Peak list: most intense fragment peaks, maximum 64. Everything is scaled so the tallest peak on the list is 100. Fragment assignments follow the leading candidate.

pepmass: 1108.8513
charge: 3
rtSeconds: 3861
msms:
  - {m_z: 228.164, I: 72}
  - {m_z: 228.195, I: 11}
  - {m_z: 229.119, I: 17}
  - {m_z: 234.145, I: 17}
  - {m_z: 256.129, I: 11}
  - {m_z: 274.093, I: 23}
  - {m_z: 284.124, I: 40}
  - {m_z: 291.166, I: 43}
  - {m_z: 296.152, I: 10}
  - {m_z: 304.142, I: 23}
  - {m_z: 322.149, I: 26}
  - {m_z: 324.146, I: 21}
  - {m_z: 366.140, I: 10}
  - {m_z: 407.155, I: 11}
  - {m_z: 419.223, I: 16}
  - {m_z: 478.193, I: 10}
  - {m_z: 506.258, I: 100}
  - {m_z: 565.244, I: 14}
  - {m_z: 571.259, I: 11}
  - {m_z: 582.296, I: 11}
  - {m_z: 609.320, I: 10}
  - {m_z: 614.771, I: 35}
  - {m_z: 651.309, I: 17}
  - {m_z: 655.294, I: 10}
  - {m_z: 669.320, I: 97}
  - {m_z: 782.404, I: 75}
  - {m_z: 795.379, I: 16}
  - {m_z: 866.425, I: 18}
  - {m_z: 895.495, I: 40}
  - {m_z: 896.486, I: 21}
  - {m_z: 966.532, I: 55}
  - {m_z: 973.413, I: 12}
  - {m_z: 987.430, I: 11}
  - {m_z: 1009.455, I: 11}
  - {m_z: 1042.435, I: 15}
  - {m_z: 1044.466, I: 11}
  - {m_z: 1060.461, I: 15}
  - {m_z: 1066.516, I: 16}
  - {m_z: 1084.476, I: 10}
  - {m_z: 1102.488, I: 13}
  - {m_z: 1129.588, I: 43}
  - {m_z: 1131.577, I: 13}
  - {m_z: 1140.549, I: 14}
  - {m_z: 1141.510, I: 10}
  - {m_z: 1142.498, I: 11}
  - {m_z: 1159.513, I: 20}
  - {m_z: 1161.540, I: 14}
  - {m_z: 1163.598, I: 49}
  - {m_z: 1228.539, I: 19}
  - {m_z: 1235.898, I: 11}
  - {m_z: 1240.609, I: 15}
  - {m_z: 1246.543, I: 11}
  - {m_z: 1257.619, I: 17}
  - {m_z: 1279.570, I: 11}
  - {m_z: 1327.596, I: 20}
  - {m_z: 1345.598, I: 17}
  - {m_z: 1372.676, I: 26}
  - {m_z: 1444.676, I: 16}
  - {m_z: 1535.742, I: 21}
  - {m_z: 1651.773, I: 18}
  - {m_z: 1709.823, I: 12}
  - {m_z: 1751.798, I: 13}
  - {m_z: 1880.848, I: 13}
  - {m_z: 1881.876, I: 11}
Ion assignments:
y2 234.145
y3 291.166
y4 419.223
y5 506.258
y6 669.320
y7 782.404
y8 895.495
y9 966.532
y10 1129.588
y12 1372.676
y13 1535.742
y15 1751.798
y16 1880.848
b4 565.244
b8 973.413
b9 1060.461
b10 1159.513
b11 1246.543
b12 1345.598
b13 1444.676
y6-H2O 651.309
y11-NH3 1240.609
b9-H2O 1042.435
b10-H2O 1141.510
b10-H2O^2 571.259
b11-H2O 1228.539
b11-H2O^2 614.771
b12-H2O 1327.596
internal VE 229.119
internal YDQ 407.155
internal DQYA 478.193
Hits:
#1 SPH[Carbamidomethyl]WGSTYSVSVVETDYDQYALLYSQGSK | 25%

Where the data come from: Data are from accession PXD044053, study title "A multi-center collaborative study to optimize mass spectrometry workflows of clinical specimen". The sample was sourced from Homo sapiens. Enzyme: trypsin. The method of fragmentation was HCD.